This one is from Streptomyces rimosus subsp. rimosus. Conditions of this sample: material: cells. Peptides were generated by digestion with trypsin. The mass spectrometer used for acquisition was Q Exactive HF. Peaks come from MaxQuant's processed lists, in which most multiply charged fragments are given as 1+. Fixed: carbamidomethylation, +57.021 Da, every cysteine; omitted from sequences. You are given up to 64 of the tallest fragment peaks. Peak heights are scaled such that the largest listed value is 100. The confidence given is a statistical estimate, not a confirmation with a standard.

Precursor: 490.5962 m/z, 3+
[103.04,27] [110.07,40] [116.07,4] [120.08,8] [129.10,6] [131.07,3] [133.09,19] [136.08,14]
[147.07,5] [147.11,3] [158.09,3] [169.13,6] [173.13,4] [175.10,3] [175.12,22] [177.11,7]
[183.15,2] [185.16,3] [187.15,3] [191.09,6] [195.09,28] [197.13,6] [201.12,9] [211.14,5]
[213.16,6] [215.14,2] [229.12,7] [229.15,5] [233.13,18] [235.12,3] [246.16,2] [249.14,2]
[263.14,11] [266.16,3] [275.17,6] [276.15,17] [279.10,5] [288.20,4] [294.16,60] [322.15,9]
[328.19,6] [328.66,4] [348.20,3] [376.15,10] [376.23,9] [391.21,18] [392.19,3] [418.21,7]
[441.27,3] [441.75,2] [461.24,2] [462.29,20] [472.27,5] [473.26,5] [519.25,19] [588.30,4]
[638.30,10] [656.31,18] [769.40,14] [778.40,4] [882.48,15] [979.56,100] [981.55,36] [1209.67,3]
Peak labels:
y1 +R	175.12
y4 +GAD	418.21
y5 +T	519.25
y6 +H	656.31
y6++	328.66
y7 +L	769.40
y8 +L	882.48
y8++	441.75
y9 +V	981.55
y11 +DI	1209.67
b3 +PYD	376.15
b5 +IV	588.30
y1-NH3	158.09
y6-H2O	638.30
a2	233.13
internal DIV	328.19
internal YDI	392.19
internal DIVL	441.27
imm H	110.07
imm Y	136.08
Assignment: PYDIVLLHTGADR
Conf.: confident, 99%
Molecular formula: C66H104N18O20 | Monoisotopic mass: 1468.7674 Da | Intensity explained: 35% | From protein: Kynurenine formamidase (kynB, A0ABY3YT93) | Species: Streptomyces rimosus | Stretches of unproven order: P1-Y2, G10-D12